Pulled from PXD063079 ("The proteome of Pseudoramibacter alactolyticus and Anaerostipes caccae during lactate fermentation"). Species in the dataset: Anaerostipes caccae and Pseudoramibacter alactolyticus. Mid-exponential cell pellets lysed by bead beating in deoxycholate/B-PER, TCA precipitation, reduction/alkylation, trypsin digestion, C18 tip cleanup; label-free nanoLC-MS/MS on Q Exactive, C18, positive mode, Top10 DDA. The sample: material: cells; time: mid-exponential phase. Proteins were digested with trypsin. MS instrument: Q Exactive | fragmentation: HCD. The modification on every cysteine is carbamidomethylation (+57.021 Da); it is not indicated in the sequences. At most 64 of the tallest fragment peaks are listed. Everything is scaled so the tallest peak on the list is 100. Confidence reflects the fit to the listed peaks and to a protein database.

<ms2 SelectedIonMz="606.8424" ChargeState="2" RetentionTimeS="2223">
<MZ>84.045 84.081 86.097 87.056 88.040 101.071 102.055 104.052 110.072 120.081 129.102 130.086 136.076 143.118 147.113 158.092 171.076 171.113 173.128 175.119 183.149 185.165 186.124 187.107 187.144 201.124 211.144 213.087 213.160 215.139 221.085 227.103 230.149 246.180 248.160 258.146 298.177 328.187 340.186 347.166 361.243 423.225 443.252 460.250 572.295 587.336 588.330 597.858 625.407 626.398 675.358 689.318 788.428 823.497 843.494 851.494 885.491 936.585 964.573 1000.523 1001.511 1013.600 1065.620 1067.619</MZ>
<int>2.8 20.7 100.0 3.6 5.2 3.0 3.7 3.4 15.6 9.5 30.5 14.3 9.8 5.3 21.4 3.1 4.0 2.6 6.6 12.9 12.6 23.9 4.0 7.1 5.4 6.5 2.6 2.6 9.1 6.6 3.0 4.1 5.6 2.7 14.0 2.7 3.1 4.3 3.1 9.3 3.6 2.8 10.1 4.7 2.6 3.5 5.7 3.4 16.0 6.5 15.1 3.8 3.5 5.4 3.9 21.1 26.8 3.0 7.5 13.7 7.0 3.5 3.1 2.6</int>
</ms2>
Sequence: IVDPISYLHR (firm, 98%)
Calculated monoisotopic mass: 1211.6663 Da
Precursor mass error: +3.3 ppm
Explained intensity: 50%
Bond coverage: 6 of 9
Source protein: Adenylosuccinate synthetase (purA, E6MJV0)
Residues: 211-220
Species: Pseudoramibacter alactolyticus
Stretches of unproven order: I1-V2, P4-I5, L8-H9
Fragment assignments:
m/z 175.119: y1
m/z 588.330: y4
m/z 675.358: y5
m/z 885.491: y7
m/z 443.252: y7^2+
m/z 1000.523: y8
m/z 213.160: b2
m/z 328.187: b3
m/z 788.428: b7
m/z 158.092: y1-NH3
m/z 185.165: a2
m/z 173.128: int(IS-CO)
m/z 183.149: int(PI-CO)
m/z 201.124: int(IS)
m/z 211.144: int(PI)
m/z 213.087: int(DP)
m/z 298.177: int(PIS)
m/z 86.097: imm. L/I
m/z 88.040: imm. D
m/z 110.072: imm. H
m/z 136.076: imm. Y